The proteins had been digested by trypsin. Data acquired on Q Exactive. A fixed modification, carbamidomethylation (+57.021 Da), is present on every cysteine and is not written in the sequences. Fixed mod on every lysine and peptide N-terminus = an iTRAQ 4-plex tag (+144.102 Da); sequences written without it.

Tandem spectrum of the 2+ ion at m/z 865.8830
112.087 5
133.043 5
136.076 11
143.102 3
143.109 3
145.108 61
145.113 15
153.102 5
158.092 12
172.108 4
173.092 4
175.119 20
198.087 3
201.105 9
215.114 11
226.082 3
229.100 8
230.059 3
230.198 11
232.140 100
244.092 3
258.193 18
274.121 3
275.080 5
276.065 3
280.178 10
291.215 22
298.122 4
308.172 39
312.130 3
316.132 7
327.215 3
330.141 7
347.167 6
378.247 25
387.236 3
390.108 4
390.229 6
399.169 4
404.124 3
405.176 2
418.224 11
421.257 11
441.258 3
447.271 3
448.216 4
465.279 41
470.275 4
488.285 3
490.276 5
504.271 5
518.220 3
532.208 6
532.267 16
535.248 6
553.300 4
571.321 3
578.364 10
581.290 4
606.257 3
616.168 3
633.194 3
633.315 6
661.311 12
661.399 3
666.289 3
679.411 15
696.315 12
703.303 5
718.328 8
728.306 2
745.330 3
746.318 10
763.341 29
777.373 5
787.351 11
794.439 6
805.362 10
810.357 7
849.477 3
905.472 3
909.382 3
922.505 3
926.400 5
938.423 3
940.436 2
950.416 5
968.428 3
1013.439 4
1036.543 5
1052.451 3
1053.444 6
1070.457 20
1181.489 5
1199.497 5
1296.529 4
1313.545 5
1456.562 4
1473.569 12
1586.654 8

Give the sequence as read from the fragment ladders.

Precursor m/z = 865.8830, charge = 2+, neutral mass = 1729.751 Da.

y fragments, read from the C-terminus, starting with one water and one proton (19.018):
y1 175.119: +156.101 = R
y2 232.140: +57.021 = G
y3 347.167: +115.027 = D
y4 448.216: +101.049 = T
y5 535.248: +87.032 = S
y6 666.289: +131.041 = M
y7 763.341: +97.052 = P
y8 926.400: +163.059 = Y
y9 1013.439: +87.039 = S
y10 1070.457: +57.018 = G
y11 1199.497: +129.040 = E
y12 1313.545: +114.048 = N
y13 1473.569: +160.024 = C(+57.02)
Intact peptide (MH+) less the final y ion: 257.19 = L/I with the terminal +144.10

b ladder as read from the N-terminus, with a proton (1.007) as the base:
b1 258.193: +257.186 = L/I with the terminal +144.10
b2 418.224: +160.031 = C(+57.02)
b3 532.267: +114.043 = N
b4 661.311: +129.044 = E
b5 718.328: +57.017 = G
b6 805.362: +87.034 = S
b7 968.428: +163.066 = Y

The matched sequence, ICNEGSYPMSTDGR, has a theoretical mass of 1729.752 Da. Telling L from I takes more than these masses.

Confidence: 99%
Peak labels:
112.087 → immonium R-NH3
133.043 → immonium C(cam)
136.076 → immonium Y
145.108 → tag ion
158.092 → y1-NH3
175.119 → y1
201.105 → int(PM-CO)
215.114 → y2-NH3
226.082 → int(NE-H2O)
229.100 → int(PM)
230.198 → a1
232.140 → y2
244.092 → int(NE)
258.193 → b1
275.080 → int(CN)
298.122 → int(PMS-H2O)
316.132 → int(PMS)
330.141 → y3-NH3
347.167 → y3
390.229 → a2
404.124 → int(CNE)
405.176 → int(GSYP)
418.224 → b2
448.216 → y4
504.271 → a3
518.220 → y5-NH3
532.208 → int(PMSTD)
532.267 → b3
535.248 → y5
633.315 → a4
661.311 → b4
666.289 → y6
718.328 → b5
745.330 → y7-H2O
746.318 → y7-NH3
763.341 → y7
777.373 → a6
787.351 → b6-H2O
805.362 → b6
909.382 → y8-NH3
926.400 → y8
940.436 → a7
950.416 → b7-H2O
968.428 → b7
1013.439 → y9
1052.451 → y10-H2O
1070.457 → y10
1181.489 → y11-H2O
1199.497 → y11
1296.529 → y12-NH3
1313.545 → y12
1456.562 → y13-NH3
1473.569 → y13